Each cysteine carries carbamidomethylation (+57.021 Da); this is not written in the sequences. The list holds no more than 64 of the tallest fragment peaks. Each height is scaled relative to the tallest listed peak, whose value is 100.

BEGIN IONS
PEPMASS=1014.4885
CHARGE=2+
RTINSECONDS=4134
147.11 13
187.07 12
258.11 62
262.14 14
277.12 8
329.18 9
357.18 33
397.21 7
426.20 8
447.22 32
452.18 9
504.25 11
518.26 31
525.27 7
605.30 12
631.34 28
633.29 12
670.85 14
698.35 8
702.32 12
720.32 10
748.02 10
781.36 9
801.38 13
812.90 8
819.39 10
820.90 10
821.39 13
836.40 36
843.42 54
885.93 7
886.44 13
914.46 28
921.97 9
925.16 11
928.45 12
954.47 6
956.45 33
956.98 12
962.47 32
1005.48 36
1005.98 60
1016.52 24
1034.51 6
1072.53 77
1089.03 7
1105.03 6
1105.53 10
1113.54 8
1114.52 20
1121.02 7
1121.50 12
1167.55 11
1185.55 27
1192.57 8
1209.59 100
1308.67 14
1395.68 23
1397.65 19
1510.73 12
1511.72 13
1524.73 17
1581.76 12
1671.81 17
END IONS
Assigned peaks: 147.11: y1 +K, 262.14: y2 +D, 447.22: y4 +GQ, 518.26: y5 +A, 631.34: y6 +I, 843.42: y8 +PD, 914.46: y9 +A, 1072.53: y11 +GT, 1209.59: y12 +H, 605.30: y12 2+, 1308.67: y13 +V, 1395.68: y14 +S, 698.35: y14 2+, 1524.73: y15 +E, 1671.81: y16 +F, 836.40: y16 2+, 885.93: y17 2+ +V, 956.98: y19 2+ +AA, 187.07: b2 +DA, 258.11: b3 +A, 357.18: b4 +V, 504.25: b5 +F, 633.29: b6 +E, 720.32: b7 +S, 819.39: b8 +V, 956.45: b9 +H, 1114.52: b11 +GT, 1185.55: b12 +A, 1397.65: b14 +PD, 1510.73: b15 +I, 1581.76: b16 +A, 1192.57: y12-NH3, 702.32: b7-H2O, 801.38: b8-H2O, 1167.55: b12-H2O, 329.18: a4, 928.45: a9, 1005.48: precursor-H2O 2+, 1005.98: precursor-NH3 2+, 277.12: internal-FE, 397.21: internal-APDI, 886.44: y17 2+ isotope, 1511.72: b15 isotope
Suggested sequence: DAAVFESVHGTAPDIAGQDK
Assignment confidence: confident
Mods: none; Chemical formula: C87H134N24O32; Precursor error: +1.4 ppm; Share of listed intensity explained: 81%; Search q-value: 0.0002; Protein: Isocitrate dehydrogenase [NAD] subunit, mitochondrial (WBGene00278357, A0A2A6CCQ7); Residues: 270-289; Taxon: Pristionchus pacificus; Precursor neutral mass: 2026.962 Da

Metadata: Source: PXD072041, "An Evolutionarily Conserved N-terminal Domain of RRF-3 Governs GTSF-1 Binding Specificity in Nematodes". Species in the dataset: Caenorhabditis briggsae and Pristionchus pacificus. Recorded for this sample: material: whole animals (gravid adults); genotype: wild type; treatment: IgG control (rabbit IgG); time: adult; extract: immunoprecipitation. The digestion used trypsin. Fragmentation: HCD; instrument: Q Exactive Plus.